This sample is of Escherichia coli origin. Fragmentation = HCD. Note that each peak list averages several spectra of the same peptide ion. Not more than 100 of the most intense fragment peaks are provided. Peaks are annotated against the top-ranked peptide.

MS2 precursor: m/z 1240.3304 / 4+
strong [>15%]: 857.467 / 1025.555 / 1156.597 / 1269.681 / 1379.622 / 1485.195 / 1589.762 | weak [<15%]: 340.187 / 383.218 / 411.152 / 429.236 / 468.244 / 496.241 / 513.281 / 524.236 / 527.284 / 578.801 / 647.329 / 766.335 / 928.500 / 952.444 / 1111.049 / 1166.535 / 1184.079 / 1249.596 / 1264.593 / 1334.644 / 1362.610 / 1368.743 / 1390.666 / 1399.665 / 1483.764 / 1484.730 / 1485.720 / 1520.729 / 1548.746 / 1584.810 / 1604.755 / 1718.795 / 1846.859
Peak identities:
| m/z | ion |
|---|---|
| 383.218 | y(3) |
| 647.329 | y(5) |
| 857.467 | y(7) |
| 429.236 | y(7)++ |
| 928.500 | y(8) |
| 1025.555 | y(9) |
| 513.281 | y(9)++ |
| 1156.597 | y(10) |
| 578.801 | y(10)++ |
| 1269.681 | y(11) |
| 1368.743 | y(12) |
| 1483.764 | y(13) |
| 1584.810 | y(14) |
| 1184.079 | y(21)++ |
| 411.152 | b(4) |
| 524.236 | b(5) |
| 766.335 | b(7) |
| 1264.593 | b(12) |
| 1379.622 | b(13) |
| 1589.762 | b(15) |
| 1718.795 | b(16) |
| 1846.859 | b(17) |
| 952.444 | b(18)++ |
| 1166.535 | b(23)++ |
| 496.241 | a(5) |
| 340.187 | internal-PLE |
| 468.244 | internal-PLEQ |
Candidates:
1. Q(pyro)SPDINQGVDRADPLEQGAGDQGLM(ox)FGYATNETDVLMPAPITYAHR - very likely
Monoisotopic mass: 4957.2923 Da; Bonds covered: 21 of 45; Source protein: S-adenosylmethionine synthase (metK, P0A817); Organism: Escherichia coli